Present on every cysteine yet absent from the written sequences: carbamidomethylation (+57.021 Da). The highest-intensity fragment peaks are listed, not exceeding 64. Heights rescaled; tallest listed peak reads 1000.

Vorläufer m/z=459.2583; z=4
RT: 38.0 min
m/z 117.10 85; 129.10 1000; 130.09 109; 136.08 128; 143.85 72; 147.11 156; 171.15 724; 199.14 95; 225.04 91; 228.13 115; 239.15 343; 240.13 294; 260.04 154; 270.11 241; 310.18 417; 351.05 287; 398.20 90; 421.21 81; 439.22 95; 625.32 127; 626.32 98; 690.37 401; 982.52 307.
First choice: VVQKPGDKPFISVEYK
How sure: high, 90%
Modifications: none
Monoisotopic mass: 1833.0036 Da
Mass error: +0.2 ppm
Bond coverage: 7 of 15
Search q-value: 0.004
Observed mass: 1833.004 Da
Residues the ladder does not order: Q3-K4, P5-K8, P9-I11, S12-V13
Peaks accounted for:
129.10,y1-H2O
171.15,a2
310.18,y2
690.37,y12^2+
982.52,y8
270.11,internal-PGD
147.11,y1
136.08,imm. Y
625.32,y5
228.13,internal-VQ
130.09,y1-NH3
199.14,b2
439.22,y3
398.20,internal-KPGD
421.21,y3-H2O

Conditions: Virions purified by sucrose gradient, lysed in 0.5% SDS at 65°C, TCA precipitated, reduced with DTT, alkylated with iodoacetamide, trypsin digested; nanoLC-MS/MS on EASY-nLC 1200 with Q Exactive Plus, Mascot search. Sample conditions: organism: Medusavirus; material: purified virus particles; extract: whole virion proteins, tryptic digest; genome: AP018495. The proteins had been digested by trypsin. Acquisition instrument: Q Exactive Plus.